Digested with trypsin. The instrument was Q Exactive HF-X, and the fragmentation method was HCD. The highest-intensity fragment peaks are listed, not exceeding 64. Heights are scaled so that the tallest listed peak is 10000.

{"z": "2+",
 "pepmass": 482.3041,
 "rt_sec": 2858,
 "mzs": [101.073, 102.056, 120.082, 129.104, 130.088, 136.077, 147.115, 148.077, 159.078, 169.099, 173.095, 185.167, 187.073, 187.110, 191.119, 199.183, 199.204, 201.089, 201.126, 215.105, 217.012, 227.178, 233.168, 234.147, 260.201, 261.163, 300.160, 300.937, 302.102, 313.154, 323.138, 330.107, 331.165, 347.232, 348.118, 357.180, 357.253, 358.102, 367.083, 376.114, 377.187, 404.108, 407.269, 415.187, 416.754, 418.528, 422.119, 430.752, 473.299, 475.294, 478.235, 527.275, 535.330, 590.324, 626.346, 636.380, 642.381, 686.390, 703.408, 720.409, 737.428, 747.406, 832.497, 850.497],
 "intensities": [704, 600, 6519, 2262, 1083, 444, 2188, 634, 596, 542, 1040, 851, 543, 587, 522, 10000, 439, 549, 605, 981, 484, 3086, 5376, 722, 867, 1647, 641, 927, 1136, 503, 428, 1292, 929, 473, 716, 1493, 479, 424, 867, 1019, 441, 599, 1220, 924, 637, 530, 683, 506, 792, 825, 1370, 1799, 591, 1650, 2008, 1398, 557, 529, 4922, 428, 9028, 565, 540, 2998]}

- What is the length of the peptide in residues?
  The peptide has 8 residues.

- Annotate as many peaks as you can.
  147.115 [y1 +K], 260.201 [y2 +I], 407.269 [y3 +F], 535.330 [y4 +Q], 636.380 [y5 +T], 737.428 [y6 +T], 227.178 [b2 +LL], 129.104 [y1-H2O], 130.088 [y1-NH3], 832.497 [y7-H2O], 416.754 [y7-H2O^2+], 686.390 [b6-H2O], 199.183 [a2], 473.299 [prec-H2O^2+], 233.168 [internal FI-CO], 261.163 [internal FI], 313.154 [internal TTQ-H2O], 331.165 [internal TTQ], 377.187 [internal TQF], 478.235 [internal TTQF], 101.073 [Imm-Q], 120.082 [Imm-F]

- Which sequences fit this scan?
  {"LLTTQFIK": 0.99}